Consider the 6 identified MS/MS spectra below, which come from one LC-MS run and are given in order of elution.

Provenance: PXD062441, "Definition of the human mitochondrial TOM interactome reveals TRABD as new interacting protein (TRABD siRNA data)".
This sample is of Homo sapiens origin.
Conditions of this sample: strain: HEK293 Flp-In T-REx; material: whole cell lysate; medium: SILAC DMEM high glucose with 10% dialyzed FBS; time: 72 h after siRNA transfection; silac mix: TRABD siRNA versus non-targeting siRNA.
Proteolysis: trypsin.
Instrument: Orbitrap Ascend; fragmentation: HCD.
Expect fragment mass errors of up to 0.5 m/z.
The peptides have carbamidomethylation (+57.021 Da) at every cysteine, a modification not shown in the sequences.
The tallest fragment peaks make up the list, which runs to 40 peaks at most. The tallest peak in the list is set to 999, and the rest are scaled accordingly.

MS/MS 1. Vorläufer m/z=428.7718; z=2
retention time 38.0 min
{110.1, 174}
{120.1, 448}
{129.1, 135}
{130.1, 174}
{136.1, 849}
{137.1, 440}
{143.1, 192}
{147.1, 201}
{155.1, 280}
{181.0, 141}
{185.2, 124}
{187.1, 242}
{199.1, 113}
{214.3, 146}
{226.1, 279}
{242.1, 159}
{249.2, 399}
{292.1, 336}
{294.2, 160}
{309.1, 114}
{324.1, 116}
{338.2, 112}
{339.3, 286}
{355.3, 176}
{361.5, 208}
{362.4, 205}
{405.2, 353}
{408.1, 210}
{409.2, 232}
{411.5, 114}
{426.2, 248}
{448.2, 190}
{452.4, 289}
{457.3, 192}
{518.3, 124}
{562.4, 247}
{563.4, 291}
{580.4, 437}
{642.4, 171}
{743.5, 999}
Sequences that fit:
1. IYQLLAK[+8.0142] (99%)
Mods: a heavy SILAC label on K7 | Theoretical neutral mass: 855.5309 Da | Precursor mass error: -2.2 ppm | Bonds covered: 6 of 6 | Protein match: Condensin complex subunit 1 (NCAPD2, Q15021) | Species: Homo sapiens | Order not fixed by the main ion series: none
Peak assignments: 155.1 y1, 226.1 y2, 339.3 y3, 452.4 y4, 580.4 y5, 743.5 y6, 405.2 b3, 518.3 b4, 563.4 y5-NH3, 249.2 a2, 136.1 imm(Y)

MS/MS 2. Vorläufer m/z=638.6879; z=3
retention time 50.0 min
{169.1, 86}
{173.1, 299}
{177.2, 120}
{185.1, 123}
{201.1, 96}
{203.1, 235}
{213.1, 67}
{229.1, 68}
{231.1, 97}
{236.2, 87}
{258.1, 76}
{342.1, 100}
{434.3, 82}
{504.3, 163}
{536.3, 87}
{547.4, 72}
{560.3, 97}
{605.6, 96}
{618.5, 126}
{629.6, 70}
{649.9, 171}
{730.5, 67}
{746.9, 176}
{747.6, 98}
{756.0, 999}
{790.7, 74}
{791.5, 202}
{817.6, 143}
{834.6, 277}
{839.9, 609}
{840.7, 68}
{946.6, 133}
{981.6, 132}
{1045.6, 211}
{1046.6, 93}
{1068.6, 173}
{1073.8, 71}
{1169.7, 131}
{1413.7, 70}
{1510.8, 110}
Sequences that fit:
1. VK[+8.0142]PAPDETSFSEALLK[+8.0142]R[+10.0083] (99%)
Mods: a heavy SILAC label on K2, a heavy SILAC label on K16 and a heavy SILAC label on R17 | Theoretical neutral mass: 1913.0468 Da | Precursor mass error: -2.6 ppm | Bonds covered: 14 of 16 | Protein match: Interleukin enhancer-binding factor 2 (ILF2, Q12905) | Species: Homo sapiens | Order not fixed by the main ion series: V1-K2, L15-K16
Peak assignments: 185.1 y1, 434.3 y3, 547.4 y4, 618.5 y5, 747.6 y6, 834.6 y7, 981.6 y8, 1068.6 y9, 1169.7 y10, 649.9 y11^2, 1413.7 y12, 1510.8 y13, 756.0 y13^2, 504.3 y13^3, 791.5 y14^2, 839.9 y15^2, 560.3 y15^3, 236.2 b2, 203.1 b4^2, 730.5 y6-NH3, 817.6 y7-NH3, 746.9 y13-H2O^2

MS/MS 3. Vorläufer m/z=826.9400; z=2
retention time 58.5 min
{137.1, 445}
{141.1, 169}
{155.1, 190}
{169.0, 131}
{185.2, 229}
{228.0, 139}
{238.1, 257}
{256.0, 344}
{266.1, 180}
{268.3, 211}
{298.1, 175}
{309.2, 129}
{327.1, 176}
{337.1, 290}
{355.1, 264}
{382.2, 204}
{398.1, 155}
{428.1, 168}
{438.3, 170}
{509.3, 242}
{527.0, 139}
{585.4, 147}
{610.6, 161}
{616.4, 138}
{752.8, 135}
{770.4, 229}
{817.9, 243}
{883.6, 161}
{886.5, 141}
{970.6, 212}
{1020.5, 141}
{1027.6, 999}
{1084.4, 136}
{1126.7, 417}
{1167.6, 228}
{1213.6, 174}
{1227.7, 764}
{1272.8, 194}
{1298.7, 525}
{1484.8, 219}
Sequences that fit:
1. APSVATVGSICDLNLK[+8.0142] (99%)
Mods: a heavy SILAC label on K16 | Theoretical neutral mass: 1651.8695 Da | Precursor mass error: -2.4 ppm | Bonds covered: 11 of 15 | Protein match: Filamin-B (FLNB, O75369) | Species: Homo sapiens | Order not fixed by the main ion series: A1-P2, S9-C11, D12-L13
Peak assignments: 155.1 y1, 268.3 y2, 382.2 y3, 610.6 y5, 970.6 y8, 1027.6 y9, 1126.7 y10, 1227.7 y11, 1298.7 y12, 1484.8 y14, 256.0 b3, 355.1 b4, 137.1 y1-H2O, 238.1 b3-H2O, 337.1 b4-H2O, 509.3 b6-H2O, 141.1 a2, 770.4 y6 or b9, 883.6 y7 or b10, 817.9 prec-H2O^2

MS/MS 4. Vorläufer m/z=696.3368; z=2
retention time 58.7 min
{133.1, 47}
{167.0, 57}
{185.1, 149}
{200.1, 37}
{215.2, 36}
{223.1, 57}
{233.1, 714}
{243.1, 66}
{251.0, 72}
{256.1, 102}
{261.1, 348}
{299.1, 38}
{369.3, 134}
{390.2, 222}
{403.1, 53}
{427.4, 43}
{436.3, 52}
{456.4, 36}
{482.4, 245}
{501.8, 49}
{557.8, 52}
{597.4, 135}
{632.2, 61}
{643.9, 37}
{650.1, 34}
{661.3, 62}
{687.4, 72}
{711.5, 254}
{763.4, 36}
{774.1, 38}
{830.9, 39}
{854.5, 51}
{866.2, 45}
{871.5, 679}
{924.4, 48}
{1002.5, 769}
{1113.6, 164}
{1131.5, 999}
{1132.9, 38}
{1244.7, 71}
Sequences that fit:
1. FLEMCNDLLAR[+10.0083] (99%)
Mods: a heavy SILAC label on R11 | Theoretical neutral mass: 1390.6613 Da | Precursor mass error: -1.6 ppm | Bonds covered: 10 of 10 | Protein match: Heat shock 70 kDa protein 4 (HSPA4, P34932) | Species: Homo sapiens | Order not fixed by the main ion series: none
Peak assignments: 185.1 y1, 256.1 y2, 369.3 y3, 482.4 y4, 597.4 y5, 711.5 y6, 871.5 y7, 436.3 y7^2, 1002.5 y8, 501.8 y8^2, 1131.5 y9, 1244.7 y10, 261.1 b2, 390.2 b3, 854.5 y7-NH3, 1113.6 y9-H2O, 243.1 b2-H2O, 233.1 a2, 687.4 prec-H2O^2

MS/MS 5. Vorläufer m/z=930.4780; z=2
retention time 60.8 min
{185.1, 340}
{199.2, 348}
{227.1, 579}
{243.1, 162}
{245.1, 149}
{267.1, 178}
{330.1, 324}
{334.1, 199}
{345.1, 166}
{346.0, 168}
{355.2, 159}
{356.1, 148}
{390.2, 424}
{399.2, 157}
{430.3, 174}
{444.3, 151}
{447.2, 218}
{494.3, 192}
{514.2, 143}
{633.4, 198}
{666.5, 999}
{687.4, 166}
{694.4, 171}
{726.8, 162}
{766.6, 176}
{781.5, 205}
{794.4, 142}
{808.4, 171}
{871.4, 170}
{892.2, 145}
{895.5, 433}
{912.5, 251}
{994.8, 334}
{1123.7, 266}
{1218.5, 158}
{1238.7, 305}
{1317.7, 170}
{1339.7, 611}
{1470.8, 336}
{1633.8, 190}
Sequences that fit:
1. ILYMTDEVNDPSLTIK[+8.0142] (99%)
Mods: a heavy SILAC label on K16 | Theoretical neutral mass: 1858.9478 Da | Precursor mass error: -3.4 ppm | Bonds covered: 9 of 15 | Protein match: Cytochrome c oxidase subunit 2 (MT-CO2, P00403) | Species: Homo sapiens | Order not fixed by the main ion series: P11-K16
Peak assignments: 666.5 y6, 781.5 y7, 895.5 y8, 994.8 y9, 1123.7 y10, 1238.7 y11, 1339.7 y12, 1470.8 y13, 1633.8 y14, 227.1 b2, 390.2 b3, 808.4 y14-H2O^2, 199.2 a2

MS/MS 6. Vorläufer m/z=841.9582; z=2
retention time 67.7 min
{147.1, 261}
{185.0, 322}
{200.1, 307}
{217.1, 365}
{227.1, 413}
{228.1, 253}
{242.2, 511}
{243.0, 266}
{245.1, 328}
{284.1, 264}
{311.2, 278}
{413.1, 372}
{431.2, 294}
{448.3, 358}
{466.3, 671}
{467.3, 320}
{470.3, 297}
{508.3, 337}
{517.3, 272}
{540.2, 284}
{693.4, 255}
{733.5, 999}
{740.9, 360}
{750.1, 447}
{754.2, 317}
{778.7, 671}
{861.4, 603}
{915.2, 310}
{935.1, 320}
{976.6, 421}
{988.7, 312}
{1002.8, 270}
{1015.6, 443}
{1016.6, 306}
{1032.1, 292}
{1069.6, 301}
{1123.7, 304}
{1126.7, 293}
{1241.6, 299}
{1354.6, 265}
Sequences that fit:
1. LGLEFFDQPAVPLAR[+10.0083] (99%)
Mods: a heavy SILAC label on R15 | Theoretical neutral mass: 1681.9067 Da | Precursor mass error: -2.9 ppm | Bonds covered: 8 of 14 | Protein match: DNA-3-methyladenine glycosylase (MPG, P29372) | Species: Homo sapiens | Order not fixed by the main ion series: L1-L3, P9-V11, P12-A14
Peak assignments: 185.0 y1, 466.3 y4, 733.5 y7, 861.4 y8, 431.2 y8^2, 976.6 y9, 1123.7 y10, 284.1 b3, 413.1 b4, 448.3 y4-H2O